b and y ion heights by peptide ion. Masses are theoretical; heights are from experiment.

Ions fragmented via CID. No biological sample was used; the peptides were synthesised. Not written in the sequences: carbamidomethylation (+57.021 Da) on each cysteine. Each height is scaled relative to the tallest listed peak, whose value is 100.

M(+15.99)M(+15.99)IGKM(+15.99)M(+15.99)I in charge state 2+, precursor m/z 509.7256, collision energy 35
277.637 [6][y4^2] 279.137 [14][y2] 295.078 [56][b2] 370.661 [6][b6^2] 408.162 [42][b3]
426.173 [17][y3] 436.208 [6][y7^2] 444.178 [100][b7^2] 465.184 [8][b4] 554.268 [8][y4]
593.279 [14][b5] 611.289 [97][y5] 724.373 [69][y6] 740.314 [17][b6] 871.409 [3][y7]

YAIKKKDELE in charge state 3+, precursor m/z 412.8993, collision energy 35
148.060 [17][y1] 235.108 [13][b2] 261.145 [2][y2] 348.192 [3][b3] 366.742 [3][b6^2]
381.206 [5][y6^2] 390.187 [3][y3] 424.255 [5][b7^2] 445.253 [3][y7^2] 488.777 [6][b8^2]
501.795 [48][y8^2] 505.214 [6][y4] 537.314 [50][y9^2] 545.319 [100][b9^2] 633.309 [1][y5]
761.404 [2][y6]

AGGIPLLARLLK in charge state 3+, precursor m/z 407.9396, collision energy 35
129.066 [5][b2] 186.087 [3][b3] 299.171 [15][b4] 300.713 [2][y5^2] 462.324 [97][y8^2]
518.866 [4][y9^2] 538.353 [1][b11^2] 547.376 [100][y10^2] 575.887 [48][y11^2]

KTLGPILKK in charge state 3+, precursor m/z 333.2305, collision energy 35
147.113 [4][y1] 194.650 [4][y3^2] 249.158 [2][b5^2] 275.208 [7][y2] 299.718 [9][y5^2]
362.242 [16][b7^2] 384.771 [22][y7^2] 388.292 [42][y3] 400.255 [13][b4] 426.289 [16][b8^2]
435.295 [100][y8^2] 497.308 [7][b5] 501.376 [9][y4] 655.450 [11][y6]

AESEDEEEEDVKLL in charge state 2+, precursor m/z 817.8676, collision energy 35
245.186 [8][y2] 288.119 [1][b3] 373.281 [46][y3] 417.162 [3][b4] 472.349 [11][y4]
532.189 [4][b5] 587.376 [14][y5] 661.231 [8][b6] 674.312 [1][y11^2] 695.778 [11][b12^2]
716.419 [15][y6] 717.828 [17][y12^2] 752.320 [78][b13^2] 782.349 [4][y13^2] 790.274 [14][b7]
845.461 [13][y7] 919.316 [10][b8] 974.504 [12][y8] 1048.359 [15][b9] 1103.547 [9][y9]
1163.386 [19][b10] 1218.574 [14][y10] 1262.454 [100][b11] 1347.616 [3][y11] 1390.549 [39][b12]
1434.648 [14][y12] 1503.633 [2][b13]

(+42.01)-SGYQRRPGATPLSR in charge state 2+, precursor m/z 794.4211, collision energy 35
350.135 [3][b3] 472.288 [9][y4] 472.738 [1][b8^2] 478.193 [6][b4] 508.257 [2][b9^2]
555.828 [18][y10^2] 558.781 [3][b10^2] 573.336 [4][y5] 607.307 [2][b11^2] 619.857 [3][y11^2]
634.294 [18][b5] 644.373 [3][y6] 663.849 [7][b12^2] 701.394 [18][y7] 707.365 [100][b13^2]
729.900 [42][y13^2] 798.447 [13][y8] 944.470 [1][b8] 954.548 [9][y9] 1015.507 [3][b9]
1326.691 [1][b12] 1413.723 [4][b13]